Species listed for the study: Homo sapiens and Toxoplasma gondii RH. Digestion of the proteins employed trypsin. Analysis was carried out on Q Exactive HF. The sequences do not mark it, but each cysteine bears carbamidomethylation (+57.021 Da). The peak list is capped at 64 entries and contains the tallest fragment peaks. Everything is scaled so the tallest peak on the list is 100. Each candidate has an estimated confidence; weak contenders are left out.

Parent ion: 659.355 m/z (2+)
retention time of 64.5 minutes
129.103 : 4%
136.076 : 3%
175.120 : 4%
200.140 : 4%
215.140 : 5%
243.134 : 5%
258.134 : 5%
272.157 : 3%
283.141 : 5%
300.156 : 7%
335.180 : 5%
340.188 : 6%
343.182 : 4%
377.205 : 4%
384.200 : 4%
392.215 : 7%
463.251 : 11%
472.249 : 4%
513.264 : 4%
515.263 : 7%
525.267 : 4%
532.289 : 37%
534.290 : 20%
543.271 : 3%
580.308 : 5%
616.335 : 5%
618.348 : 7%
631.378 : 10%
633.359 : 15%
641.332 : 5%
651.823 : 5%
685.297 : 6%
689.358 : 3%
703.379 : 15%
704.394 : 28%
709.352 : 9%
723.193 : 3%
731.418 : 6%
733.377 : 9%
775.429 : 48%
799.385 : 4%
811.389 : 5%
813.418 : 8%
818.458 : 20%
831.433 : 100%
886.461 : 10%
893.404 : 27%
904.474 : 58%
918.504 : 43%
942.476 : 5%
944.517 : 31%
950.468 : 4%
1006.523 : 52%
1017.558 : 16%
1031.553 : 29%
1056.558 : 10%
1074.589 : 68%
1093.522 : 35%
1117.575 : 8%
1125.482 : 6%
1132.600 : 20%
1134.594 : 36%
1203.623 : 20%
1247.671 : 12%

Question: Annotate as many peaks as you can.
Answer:
y(4): 392.215
y(5): 463.251
y(6): 534.290
y(7): 633.359
y(8): 704.394
y(9): 775.429
y(10): 904.474
y(11): 1017.558
y(12): 1074.589
b(6): 543.271
y(1)-H2O: 129.103
y(7)-NH3: 616.335
y(10)-H2O: 886.461
y(12)-H2O: 1056.558
b(4)-H2O: 283.141
b(6)-H2O: 525.267
int(GLE): 300.156

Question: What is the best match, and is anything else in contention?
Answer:
- AATGLEAAVAAGTSK - 99%

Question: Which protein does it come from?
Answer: Uncharacterized protein (BN1205_003050, V4ZGE3, Toxoplasma gondii), residues 440 to 454.

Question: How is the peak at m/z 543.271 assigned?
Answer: At m/z 543.271: b(6), corresponding to the first 6 residues (AATGLE), charge 1+.